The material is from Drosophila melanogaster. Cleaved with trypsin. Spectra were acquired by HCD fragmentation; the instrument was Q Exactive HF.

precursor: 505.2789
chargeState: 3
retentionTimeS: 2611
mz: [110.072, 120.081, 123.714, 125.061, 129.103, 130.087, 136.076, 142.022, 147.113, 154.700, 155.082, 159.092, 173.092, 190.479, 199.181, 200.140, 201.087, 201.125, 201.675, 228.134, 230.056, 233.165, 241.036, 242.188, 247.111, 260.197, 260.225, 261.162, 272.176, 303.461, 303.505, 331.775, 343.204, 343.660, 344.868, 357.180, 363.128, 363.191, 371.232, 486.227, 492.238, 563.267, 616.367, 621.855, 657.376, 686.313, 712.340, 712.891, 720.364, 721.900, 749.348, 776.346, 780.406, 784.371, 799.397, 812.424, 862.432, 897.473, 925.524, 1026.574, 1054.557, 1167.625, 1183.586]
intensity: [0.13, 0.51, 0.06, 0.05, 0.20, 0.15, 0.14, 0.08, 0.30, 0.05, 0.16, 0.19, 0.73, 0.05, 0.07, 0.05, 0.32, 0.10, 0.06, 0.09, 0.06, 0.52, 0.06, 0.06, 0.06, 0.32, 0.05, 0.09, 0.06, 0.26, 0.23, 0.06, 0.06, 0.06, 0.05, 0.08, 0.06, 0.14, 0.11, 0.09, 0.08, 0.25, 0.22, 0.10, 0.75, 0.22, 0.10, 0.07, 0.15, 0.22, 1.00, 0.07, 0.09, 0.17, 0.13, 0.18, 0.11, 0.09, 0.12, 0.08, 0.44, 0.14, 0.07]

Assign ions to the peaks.
y1 147.113, y2 260.197, y5 616.367, y10++ 621.855, y11++ 657.376, y12++ 721.900, b2 201.087, b6 686.313, b6++ 343.660, b7 799.397, y1-H2O 129.103, y1-NH3 130.087, y2-H2O 242.188, y3-H2O 371.232, y12-H2O++ 712.891, a2 173.092, int. NLE 357.180

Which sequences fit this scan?
- AEAEREIVNLELK	99%

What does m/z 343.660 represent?
The ion b6++ gives the peak at m/z 343.660; it corresponds to the first 6 residues (AEAERE), charge 2+.

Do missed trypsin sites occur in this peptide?
1, after R5.

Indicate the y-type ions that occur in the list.
y1, y2, y5, y10, y11 and y12.

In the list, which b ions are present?
b2, b6 and b7.